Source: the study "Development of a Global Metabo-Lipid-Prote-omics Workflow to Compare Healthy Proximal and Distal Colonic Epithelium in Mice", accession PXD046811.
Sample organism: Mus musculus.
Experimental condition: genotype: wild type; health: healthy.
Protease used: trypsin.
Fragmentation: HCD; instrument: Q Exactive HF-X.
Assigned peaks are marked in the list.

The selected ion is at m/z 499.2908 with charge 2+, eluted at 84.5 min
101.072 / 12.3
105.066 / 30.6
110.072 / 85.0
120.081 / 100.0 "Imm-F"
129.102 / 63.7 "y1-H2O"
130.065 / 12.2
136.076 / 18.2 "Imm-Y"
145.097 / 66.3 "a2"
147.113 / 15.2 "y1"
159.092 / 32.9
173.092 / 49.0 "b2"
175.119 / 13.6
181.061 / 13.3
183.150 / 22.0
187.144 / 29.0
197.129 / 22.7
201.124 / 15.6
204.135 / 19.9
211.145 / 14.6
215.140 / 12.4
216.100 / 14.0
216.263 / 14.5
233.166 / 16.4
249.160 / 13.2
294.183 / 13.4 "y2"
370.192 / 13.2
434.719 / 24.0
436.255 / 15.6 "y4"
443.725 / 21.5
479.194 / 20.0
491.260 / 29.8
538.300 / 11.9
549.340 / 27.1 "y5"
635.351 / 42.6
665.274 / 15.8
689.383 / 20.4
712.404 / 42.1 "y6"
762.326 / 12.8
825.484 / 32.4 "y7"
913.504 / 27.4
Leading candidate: TALYLAAFK
P(correct): 99%
Mods: none | Formula: C49H76N10O12 | Theoretical neutral mass: 996.5644 Da | Precursor mass error: +2.6 ppm | Intensity explained: 41% | Backbone bonds with an ion: 6 of 8 | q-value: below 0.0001 | Observed mass: 996.567 Da | Residues the ladder does not order: T1-A2